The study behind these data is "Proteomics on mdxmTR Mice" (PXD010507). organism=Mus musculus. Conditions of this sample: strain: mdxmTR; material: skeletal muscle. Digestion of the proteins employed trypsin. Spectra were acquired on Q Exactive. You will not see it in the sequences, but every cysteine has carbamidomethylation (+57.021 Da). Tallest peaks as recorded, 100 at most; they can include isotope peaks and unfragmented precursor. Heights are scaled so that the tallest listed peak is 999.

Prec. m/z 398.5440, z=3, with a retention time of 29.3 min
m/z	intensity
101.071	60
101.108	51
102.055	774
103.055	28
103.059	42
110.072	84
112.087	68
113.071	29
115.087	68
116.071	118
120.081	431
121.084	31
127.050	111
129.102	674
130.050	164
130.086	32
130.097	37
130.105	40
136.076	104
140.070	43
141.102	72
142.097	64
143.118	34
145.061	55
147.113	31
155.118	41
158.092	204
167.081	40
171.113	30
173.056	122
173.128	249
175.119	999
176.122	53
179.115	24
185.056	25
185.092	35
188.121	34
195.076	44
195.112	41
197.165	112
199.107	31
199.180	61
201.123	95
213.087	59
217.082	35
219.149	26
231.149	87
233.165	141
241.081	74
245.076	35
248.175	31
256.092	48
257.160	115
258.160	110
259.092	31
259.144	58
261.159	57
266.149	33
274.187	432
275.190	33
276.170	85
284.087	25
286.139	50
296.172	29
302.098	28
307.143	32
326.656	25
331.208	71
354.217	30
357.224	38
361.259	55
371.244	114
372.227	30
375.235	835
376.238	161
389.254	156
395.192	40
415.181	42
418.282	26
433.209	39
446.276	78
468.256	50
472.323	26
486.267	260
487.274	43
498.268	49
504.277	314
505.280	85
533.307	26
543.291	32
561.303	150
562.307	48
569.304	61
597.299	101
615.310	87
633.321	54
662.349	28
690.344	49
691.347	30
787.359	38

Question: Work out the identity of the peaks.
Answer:
| m/z | ion |
|---|---|
| 101.108 | K immonium |
| 102.055 | E immonium |
| 103.059 | E immonium M+1 |
| 112.087 | R-NH3 immonium |
| 158.092 | y1-NH3 |
| 175.119 | y1 |
| 176.122 | y1 M+1 |
| 179.115 | y3-H2O++ |
| 188.121 | y3++ |
| 257.160 | y2-NH3 |
| 274.187 | y2 |
| 275.190 | y2 M+1 |
| 357.224 | y3-H2O |
| 375.235 | y3 |
| 376.238 | y3 M+1 |
| 486.267 | y4-H2O |
| 487.274 | y4-H2O M+1 |
| 504.277 | y4 |
| 505.280 | y4 M+1 |
| 533.307 | a5 |
| 543.291 | b5-H2O |
| 561.303 | b5 |
| 562.307 | b5 M+1 |
| 615.310 | y5-H2O |
| 633.321 | y5 |
| 662.349 | a6 |
| 690.344 | b6 |
| 691.347 | b6 M+1 |

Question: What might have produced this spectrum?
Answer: TISKMEETVR
Posterior probability: 98%
Other possibilities: none in contention

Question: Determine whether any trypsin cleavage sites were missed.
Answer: 1, C-terminal to K4.

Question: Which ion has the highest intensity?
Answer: The peak at m/z 175.119 belongs to y1, i.e. the last residue (R), charge 1+.